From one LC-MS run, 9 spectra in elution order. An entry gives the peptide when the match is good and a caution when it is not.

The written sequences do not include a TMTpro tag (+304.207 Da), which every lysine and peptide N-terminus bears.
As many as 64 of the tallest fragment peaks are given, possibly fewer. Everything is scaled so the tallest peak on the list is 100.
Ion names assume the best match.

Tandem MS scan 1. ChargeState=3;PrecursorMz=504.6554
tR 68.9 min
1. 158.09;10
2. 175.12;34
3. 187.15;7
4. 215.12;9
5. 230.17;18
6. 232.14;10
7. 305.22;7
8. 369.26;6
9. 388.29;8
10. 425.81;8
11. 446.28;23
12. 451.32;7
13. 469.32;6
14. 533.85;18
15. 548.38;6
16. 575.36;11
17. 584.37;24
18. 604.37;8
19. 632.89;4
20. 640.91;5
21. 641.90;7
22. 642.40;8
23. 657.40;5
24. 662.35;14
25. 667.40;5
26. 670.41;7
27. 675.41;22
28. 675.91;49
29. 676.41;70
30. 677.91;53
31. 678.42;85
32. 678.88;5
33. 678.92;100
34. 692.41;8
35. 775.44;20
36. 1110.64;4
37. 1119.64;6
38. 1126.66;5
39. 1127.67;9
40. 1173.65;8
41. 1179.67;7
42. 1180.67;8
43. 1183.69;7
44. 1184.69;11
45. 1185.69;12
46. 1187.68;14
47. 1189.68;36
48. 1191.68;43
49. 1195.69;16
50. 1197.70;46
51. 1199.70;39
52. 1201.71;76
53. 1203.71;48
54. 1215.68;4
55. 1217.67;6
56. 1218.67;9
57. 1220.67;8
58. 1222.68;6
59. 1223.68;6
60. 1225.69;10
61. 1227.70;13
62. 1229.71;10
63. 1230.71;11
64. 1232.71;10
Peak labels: 158.09 = y(1)-NH3 | 175.12 = y(1) | 215.12 = y(2)-NH3 | 232.14 = y(2) | 305.22 = whole tag | 369.26 = b(1)++ | 425.81 = b(2)++ | 446.28 = y(4) | 469.32 = b(3)++ | 533.85 = b(4)++ | 575.36 = b(5)-H2O++ | 584.37 = b(5)++ | 640.91 = b(6)++ | 662.35 = y(6) | 775.44 = y(7)
Possible sequences:
1. KLSETLGR	0.99
Calculated monoisotopic mass: 1510.9328 Da; Matched intensity: 17%; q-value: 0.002

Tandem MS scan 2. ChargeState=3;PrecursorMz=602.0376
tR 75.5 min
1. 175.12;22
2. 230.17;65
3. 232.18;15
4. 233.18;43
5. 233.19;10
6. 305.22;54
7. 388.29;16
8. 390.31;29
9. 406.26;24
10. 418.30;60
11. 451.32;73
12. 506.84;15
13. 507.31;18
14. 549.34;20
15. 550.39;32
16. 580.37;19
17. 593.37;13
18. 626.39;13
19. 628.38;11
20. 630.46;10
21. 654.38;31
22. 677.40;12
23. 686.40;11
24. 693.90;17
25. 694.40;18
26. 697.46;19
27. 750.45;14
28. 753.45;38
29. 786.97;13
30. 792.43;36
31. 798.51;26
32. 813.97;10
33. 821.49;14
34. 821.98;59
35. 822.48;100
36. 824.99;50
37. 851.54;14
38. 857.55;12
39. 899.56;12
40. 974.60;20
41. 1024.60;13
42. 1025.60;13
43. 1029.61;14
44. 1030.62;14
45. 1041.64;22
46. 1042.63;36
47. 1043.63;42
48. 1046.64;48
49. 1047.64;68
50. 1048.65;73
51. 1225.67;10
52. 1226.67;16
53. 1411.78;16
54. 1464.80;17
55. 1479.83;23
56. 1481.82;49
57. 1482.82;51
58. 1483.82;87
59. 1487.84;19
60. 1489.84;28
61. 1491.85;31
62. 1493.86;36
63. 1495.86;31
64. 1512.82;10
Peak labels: 305.22 = whole tag | 390.31 = a(1) | 418.30 = b(1) | 451.32 = y(1) | 506.84 = y(3)++ | 549.34 = b(2) | 580.37 = y(2) | 628.38 = y(5)++ | 677.40 = b(3) | 693.90 = y(6)++ | 694.40 = y(6)++ iso1 | 792.43 = b(4)
Possible sequences:
1. IMQDKEK	0.99
Calculated monoisotopic mass: 1803.0746 Da; Matched intensity: 20%; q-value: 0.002

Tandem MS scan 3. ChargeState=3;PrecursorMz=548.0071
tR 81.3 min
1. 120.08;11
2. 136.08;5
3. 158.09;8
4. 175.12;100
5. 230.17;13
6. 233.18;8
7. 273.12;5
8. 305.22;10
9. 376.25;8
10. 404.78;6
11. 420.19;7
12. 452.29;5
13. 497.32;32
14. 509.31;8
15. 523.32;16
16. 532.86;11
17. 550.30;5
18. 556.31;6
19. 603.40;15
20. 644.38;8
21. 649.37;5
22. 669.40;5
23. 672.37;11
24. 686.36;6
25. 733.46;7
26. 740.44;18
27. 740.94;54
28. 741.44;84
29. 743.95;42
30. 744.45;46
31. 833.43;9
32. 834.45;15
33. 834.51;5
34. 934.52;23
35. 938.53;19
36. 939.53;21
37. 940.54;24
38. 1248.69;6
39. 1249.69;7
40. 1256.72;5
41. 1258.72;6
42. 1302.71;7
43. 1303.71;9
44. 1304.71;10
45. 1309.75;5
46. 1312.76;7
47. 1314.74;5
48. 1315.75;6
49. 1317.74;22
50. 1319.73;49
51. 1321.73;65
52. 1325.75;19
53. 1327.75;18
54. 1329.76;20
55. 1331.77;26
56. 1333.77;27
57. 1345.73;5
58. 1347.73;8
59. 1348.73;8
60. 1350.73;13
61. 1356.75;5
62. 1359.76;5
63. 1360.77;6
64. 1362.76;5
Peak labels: 120.08 = immonium F | 158.09 = y(1)-NH3 | 175.12 = y(1) | 273.12 = y(2)-NH3 | 305.22 = whole tag | 376.25 = b(1) | 404.78 = b(2)++ | 420.19 = y(3)-NH3 | 497.32 = b(4)++ | 550.30 = y(4) | 603.40 = b(6)++ | 649.37 = y(5) | 834.45 = y(7)
Possible sequences:
1. AKGQVLFDR	0.99
Calculated monoisotopic mass: 1640.9859 Da; Matched intensity: 21%; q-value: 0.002

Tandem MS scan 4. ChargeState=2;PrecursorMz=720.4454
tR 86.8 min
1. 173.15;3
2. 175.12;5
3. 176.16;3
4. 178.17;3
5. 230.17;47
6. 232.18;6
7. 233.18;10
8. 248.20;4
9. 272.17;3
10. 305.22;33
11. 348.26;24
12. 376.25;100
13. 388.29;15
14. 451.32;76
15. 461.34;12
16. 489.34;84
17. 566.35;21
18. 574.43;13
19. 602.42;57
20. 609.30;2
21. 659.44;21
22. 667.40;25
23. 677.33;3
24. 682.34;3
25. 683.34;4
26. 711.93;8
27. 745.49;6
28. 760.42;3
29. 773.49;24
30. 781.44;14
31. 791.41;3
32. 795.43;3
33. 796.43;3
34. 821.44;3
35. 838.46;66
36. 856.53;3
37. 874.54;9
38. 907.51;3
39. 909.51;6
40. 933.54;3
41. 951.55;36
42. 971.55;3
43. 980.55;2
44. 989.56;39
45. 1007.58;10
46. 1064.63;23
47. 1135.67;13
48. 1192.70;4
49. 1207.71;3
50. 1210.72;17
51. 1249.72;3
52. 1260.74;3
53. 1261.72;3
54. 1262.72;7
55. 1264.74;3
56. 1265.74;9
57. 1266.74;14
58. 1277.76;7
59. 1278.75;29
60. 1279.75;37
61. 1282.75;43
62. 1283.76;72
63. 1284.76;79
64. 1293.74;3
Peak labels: 305.22 = whole tag | 348.26 = a(1) | 376.25 = b(1) | 451.32 = y(1) | 461.34 = a(2) | 489.34 = b(2) | 566.35 = y(2) | 574.43 = a(3) | 602.42 = b(3) | 659.44 = b(4) | 667.40 = y(3) | 711.93 = p-NH3++ | 745.49 = a(5) | 773.49 = b(5) | 781.44 = y(4) | 821.44 = y(5)-NH3 | 838.46 = y(5) | 856.53 = b(6)-H2O | 874.54 = b(6) | 933.54 = y(6)-H2O | 951.55 = y(6) | 971.55 = b(7)-H2O | 989.56 = b(7) | 1064.63 = y(7)
Possible sequences:
1. ALLGNTDK	0.99
Calculated monoisotopic mass: 1438.8641 Da; Matched intensity: 59%; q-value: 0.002

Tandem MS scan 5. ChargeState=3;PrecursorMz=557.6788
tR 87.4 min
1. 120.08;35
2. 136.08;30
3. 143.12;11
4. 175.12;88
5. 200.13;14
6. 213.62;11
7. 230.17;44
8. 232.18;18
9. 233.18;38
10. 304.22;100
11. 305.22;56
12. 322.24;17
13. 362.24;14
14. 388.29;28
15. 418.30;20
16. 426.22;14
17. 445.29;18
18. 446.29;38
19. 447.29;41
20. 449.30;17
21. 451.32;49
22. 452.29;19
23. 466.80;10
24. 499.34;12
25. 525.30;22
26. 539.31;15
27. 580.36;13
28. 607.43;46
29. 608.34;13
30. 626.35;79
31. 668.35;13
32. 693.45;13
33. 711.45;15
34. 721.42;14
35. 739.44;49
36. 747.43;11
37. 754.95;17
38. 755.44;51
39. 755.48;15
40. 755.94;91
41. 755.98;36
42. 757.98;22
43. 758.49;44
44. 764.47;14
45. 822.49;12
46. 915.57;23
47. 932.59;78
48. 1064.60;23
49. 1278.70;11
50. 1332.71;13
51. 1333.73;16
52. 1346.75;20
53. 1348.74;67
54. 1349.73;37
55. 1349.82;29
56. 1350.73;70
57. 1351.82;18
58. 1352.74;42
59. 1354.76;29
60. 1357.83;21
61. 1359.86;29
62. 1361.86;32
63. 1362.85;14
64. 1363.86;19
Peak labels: 136.08 = immonium Y | 175.12 = y(1) | 304.22 = y(2)++ | 305.22 = whole tag | 362.24 = b(1) | 466.80 = y(5)++ | 525.30 = b(2) | 607.43 = y(2) | 608.34 = b(3)-H2O | 626.35 = b(3) | 711.45 = a(4) | 721.42 = b(4)-H2O | 739.44 = b(4) | 915.57 = y(5)-NH3 | 932.59 = y(5) | 1064.60 = b(7)
Possible sequences:
1. GYTIPIDKR	0.50
2. GYTIPLDKR	0.50
I/L variants: identical fragment masses.

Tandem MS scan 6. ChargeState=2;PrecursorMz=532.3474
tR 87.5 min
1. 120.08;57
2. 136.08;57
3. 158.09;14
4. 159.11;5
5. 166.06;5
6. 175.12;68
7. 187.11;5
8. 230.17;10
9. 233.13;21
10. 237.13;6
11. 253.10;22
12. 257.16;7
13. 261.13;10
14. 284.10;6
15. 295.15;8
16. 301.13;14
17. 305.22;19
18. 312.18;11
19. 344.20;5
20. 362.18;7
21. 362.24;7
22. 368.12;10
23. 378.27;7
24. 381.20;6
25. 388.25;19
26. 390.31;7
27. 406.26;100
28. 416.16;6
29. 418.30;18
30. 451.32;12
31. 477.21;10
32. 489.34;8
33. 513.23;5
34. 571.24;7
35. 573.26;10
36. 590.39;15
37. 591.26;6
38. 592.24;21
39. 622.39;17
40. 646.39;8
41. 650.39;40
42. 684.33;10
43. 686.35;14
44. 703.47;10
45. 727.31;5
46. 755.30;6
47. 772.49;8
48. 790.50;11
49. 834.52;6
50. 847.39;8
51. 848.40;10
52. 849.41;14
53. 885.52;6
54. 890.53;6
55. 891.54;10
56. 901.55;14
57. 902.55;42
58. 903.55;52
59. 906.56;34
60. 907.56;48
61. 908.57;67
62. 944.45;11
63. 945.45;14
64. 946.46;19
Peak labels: 158.09 = y(1)-NH3 | 175.12 = y(1) | 257.16 = y(2)-NH3 | 305.22 = whole tag | 344.20 = y(3)-NH3 | 390.31 = a(1) | 418.30 = b(1) | 489.34 = b(2) | 590.39 = b(3) | 646.39 = y(6) | 703.47 = b(4) | 772.49 = b(5)-H2O | 790.50 = b(5)
Possible sequences:
1. LATLSVR	0.98
Calculated monoisotopic mass: 1062.6722 Da; Matched intensity: 18%; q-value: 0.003

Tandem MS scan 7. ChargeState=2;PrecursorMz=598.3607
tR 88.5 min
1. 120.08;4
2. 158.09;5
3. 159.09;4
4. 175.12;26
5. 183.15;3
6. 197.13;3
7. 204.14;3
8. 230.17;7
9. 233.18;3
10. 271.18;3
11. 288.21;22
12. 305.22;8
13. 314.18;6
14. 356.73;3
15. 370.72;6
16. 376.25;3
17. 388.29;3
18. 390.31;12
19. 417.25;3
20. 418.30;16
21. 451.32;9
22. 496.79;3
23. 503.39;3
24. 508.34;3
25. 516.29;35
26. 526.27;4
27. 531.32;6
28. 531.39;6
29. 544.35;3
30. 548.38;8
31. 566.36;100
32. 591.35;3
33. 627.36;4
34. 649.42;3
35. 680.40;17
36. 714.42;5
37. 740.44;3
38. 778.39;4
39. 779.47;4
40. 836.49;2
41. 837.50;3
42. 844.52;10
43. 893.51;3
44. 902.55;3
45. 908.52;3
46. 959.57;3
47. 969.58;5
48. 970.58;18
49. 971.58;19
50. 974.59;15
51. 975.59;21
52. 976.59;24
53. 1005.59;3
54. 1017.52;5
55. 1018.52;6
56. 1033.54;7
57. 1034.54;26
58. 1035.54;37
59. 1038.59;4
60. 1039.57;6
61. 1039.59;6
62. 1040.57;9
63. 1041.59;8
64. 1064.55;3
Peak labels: 158.09 = y(1)-NH3 | 175.12 = y(1) | 271.18 = y(2)-NH3 | 288.21 = y(2) | 305.22 = whole tag | 390.31 = a(1) | 417.25 = y(3) | 418.30 = b(1) | 503.39 = a(2) | 531.39 = b(2) | 566.36 = p-CH4SO++ | 714.42 = y(6)-CH4SO | 779.47 = b(4) | 844.52 = b(5)-CH4SO | 908.52 = b(5)
Possible sequences:
1. ILM[Oxidation]TELR	0.98
Calculated monoisotopic mass: 1194.6967 Da; Matched intensity: 37%; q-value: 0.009

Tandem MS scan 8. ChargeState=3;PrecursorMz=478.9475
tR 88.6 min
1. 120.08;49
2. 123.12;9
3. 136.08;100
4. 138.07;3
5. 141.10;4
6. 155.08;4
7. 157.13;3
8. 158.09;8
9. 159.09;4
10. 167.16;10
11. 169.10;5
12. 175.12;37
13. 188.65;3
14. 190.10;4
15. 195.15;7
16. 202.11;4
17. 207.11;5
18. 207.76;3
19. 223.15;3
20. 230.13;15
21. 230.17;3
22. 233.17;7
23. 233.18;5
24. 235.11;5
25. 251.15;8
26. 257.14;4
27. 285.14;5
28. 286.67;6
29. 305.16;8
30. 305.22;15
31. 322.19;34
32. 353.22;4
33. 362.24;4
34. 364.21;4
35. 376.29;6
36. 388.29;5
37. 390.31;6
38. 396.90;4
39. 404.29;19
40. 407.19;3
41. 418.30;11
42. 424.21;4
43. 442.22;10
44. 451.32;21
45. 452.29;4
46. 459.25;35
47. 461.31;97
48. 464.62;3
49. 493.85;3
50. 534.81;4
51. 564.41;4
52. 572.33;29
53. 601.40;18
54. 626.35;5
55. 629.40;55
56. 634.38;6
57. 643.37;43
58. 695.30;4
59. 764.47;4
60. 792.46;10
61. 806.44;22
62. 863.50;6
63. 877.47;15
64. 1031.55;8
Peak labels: 120.08 = immonium F | 136.08 = immonium Y | 141.10 = internal PA-CO | 155.08 = internal GP | 158.09 = y(1)-NH3 | 169.10 = internal PA | 175.12 = y(1) | 207.11 = internal AY-CO | 230.13 = y(3)++ | 235.11 = internal AY | 251.15 = internal LH | 257.14 = internal HF-CO | 285.14 = internal HF | 286.67 = y(4)++ | 305.16 = y(2)-NH3 | 305.22 = whole tag | 322.19 = y(2) | 376.29 = a(1) | 404.29 = b(1) | 442.22 = y(3)-NH3 | 459.25 = y(3) | 461.31 = b(2) | 572.33 = y(4) | 601.40 = a(4) | 626.35 = y(5)-NH3 | 629.40 = b(4) | 643.37 = y(5) | 764.47 = a(5) | 792.46 = b(5) | 806.44 = y(6) | 863.50 = b(6) | 877.47 = y(7) | 1031.55 = y(9)
Possible sequences:
1. VGPAYALHFR	0.99
Calculated monoisotopic mass: 1433.8104 Da; Matched intensity: 81%; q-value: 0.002

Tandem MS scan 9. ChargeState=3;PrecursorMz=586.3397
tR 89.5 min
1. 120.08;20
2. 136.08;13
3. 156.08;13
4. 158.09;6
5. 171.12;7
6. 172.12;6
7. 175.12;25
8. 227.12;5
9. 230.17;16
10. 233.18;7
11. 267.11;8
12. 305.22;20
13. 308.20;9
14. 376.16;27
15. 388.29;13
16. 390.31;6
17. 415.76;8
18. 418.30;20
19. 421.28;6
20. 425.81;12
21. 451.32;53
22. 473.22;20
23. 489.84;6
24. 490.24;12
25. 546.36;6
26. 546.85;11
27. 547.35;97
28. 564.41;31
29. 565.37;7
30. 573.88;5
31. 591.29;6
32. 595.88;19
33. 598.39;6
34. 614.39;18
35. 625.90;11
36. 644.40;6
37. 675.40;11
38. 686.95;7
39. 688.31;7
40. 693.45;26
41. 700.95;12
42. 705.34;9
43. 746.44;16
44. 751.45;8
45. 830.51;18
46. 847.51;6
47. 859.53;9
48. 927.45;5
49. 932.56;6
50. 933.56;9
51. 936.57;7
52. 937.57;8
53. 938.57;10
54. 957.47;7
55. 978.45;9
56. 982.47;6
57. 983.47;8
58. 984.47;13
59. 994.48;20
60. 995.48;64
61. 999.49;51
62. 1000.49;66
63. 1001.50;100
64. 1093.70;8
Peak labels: 136.08 = immonium Y | 305.22 = whole tag | 390.31 = a(1) | 418.30 = b(1) | 451.32 = y(1) | 546.36 = b(2) | 614.39 = y(2) | 675.40 = b(3) | 746.44 = b(4) | 751.45 = y(3) | 859.53 = b(5)
Possible sequences:
1. LQEALM[Oxidation]HYK	0.90
Calculated monoisotopic mass: 1755.9839 Da; Matched intensity: 17%; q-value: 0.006

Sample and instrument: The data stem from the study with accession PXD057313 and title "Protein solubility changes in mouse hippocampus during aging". In terms of species, the sample is from Mus musculus. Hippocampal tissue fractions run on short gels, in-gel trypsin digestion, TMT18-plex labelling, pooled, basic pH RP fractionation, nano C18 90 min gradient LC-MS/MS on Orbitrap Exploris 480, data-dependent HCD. Sample details: run type: fraction series; material: hippocampus; fraction: 13. enzyme=trypsin. Spectra from Orbitrap Exploris 480, fragmentation method HCD.